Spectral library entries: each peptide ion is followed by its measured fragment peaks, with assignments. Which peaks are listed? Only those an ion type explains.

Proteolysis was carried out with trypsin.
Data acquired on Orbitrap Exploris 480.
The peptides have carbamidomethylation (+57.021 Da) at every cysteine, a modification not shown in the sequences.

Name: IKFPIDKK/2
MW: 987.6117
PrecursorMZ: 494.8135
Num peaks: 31
120.081 4 F immonium
129.102 100 y1-H2O+
130.086 4 y1-NH3+
147.113 7 y1+
183.149 2 PI-CO internal
211.144 2 PI internal
217.134 2 FP-CO internal
225.160 2 b2-NH3+
242.187 15 b2+
244.130 7 DK internal
245.129 3 FP internal
257.197 3 y2-H2O+
275.208 17 y2+
276.171 2 KF internal
326.171 9 PID internal
358.212 2 FPI internal
371.244 3 b3-H2O+
372.224 2 b3-NH3+
389.255 14 b3+
390.233 10 y3+
454.266 11 PIDK internal
473.239 13 FPID internal
503.319 4 y4+
582.361 6 b5-NH3+
600.371 62 y5+
714.419 3 b6+
729.429 13 y6-H2O+
747.439 90 y6+
858.507 2 y7-NH3+
875.533 26 y7+
988.624 6 parent+
Chance of being right: 0.99